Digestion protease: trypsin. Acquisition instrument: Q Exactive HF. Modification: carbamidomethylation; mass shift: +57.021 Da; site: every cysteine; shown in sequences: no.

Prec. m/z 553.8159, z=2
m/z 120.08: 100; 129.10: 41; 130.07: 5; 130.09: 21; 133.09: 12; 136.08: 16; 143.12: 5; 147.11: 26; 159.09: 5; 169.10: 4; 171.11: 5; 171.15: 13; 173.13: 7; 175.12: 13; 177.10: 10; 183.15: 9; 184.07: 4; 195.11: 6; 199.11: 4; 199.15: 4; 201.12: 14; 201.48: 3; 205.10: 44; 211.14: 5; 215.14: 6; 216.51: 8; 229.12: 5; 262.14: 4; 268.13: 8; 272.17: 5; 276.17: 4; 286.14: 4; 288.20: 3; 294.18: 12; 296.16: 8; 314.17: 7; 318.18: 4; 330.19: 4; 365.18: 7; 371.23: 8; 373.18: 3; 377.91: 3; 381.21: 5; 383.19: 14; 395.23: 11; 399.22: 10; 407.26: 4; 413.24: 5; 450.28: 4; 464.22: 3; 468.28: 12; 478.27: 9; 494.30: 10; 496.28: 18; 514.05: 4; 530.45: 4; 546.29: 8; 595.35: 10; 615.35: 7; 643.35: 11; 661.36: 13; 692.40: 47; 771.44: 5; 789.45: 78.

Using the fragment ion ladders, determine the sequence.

The precursor m/z of 553.8159 at charge 2+ translates to a neutral mass of 1105.617 Da.

y ladder, read from the C-terminal end, beginning with water plus a proton (19.018):
y1 147.11: +128.09 = K
y2 294.18: +147.07 = F
y3 407.26: +113.08 = L/I
y4 494.30: +87.04 = S
y5 595.35: +101.05 = T
y6 692.40: +97.05 = P
y7 789.45: +97.05 = P
Delta (MH+ - last y): 317.17 = a gap that this step does not resolve

Reading from the N-terminal end, the b series starts at a proton (1.007):
b2 205.10: +204.09 = a mass that would fit F + G
b3 318.18: +113.08 = L/I

Result: (204.09 Da)LPPTSLFK, incomplete where a mass is shown. I and L are not distinguished.

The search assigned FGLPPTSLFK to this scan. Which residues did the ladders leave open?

204.09: FG, 204.090 by calculation
Whole peptide: calculated 1105.617 Da, measured 1105.617.

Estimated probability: 99%
Interpreted peaks:
120.08 → immonium F
789.45 → y7
692.40 → y6
205.10 → b2
129.10 → y1-H2O
147.11 → y1
130.09 → y1-NH3
496.28 → internal-PPTSL
383.19 → internal-PPTS
201.12 → internal-SL
294.18 → y2
395.23 → y7^2+
643.35 → internal-PPTSLF
177.10 → a2
494.30 → y4
399.22 → internal-PTSL
595.35 → y5
183.15 → internal-LP-CO
296.16 → internal-PPT
268.13 → internal-PTS-H2O
173.13 → internal-SL-CO
195.11 → internal-PP
143.12 → internal-GL-CO
171.11 → internal-GL
771.44 → y7-H2O
211.14 → internal-LP
407.26 → y3
318.18 → b3
276.17 → y2-H2O
286.14 → internal-PTS
199.11 → internal-PT